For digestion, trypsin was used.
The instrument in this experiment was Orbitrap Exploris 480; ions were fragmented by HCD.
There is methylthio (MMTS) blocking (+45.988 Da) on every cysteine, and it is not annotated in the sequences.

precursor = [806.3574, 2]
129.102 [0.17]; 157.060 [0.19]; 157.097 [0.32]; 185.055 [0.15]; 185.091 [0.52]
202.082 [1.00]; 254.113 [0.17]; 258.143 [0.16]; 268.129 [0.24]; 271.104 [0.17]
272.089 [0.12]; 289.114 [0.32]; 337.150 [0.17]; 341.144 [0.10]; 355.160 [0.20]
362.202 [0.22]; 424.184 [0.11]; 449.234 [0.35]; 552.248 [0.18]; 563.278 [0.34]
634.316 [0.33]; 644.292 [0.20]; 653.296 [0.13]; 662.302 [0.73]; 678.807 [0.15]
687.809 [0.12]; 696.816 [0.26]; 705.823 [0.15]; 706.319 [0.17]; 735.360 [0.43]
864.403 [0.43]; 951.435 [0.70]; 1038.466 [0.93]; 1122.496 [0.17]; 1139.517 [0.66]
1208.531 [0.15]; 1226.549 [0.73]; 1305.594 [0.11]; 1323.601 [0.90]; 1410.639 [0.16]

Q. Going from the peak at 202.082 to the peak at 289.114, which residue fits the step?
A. Gap: 87.032 | Match: serine (S) | Residue mass: 87.032

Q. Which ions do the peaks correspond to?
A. y3 (362.20), y4 (449.23), y5 (563.28), y6 (634.32), y7 (735.36), y8 (864.40), y9 (951.44), y10 (1038.47), y11 (1139.52), y12 (1226.55), y13 (1323.60), y13 2+ (662.30), y14 (1410.64), y14 2+ (705.82), b2 (202.08), b3 (289.11), y1-H2O (129.10), y2-NH3 (258.14), y11-NH3 (1122.50), y12-H2O (1208.53), y13-H2O (1305.59), y13-H2O 2+ (653.30), y14-H2O 2+ (696.82), b2-NH3 (185.06), b3-H2O (271.10), b3-NH3 (272.09), SP-CO internal (157.10), SP internal (185.09), y14 2+ M+1 (706.32)

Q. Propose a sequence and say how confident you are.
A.
1. SNSPSTSSETANSSQK (high)

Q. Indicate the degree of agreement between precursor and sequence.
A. The error is -1.1 ppm relative to the theoretical m/z of 806.3583.

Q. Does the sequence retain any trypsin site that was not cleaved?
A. None.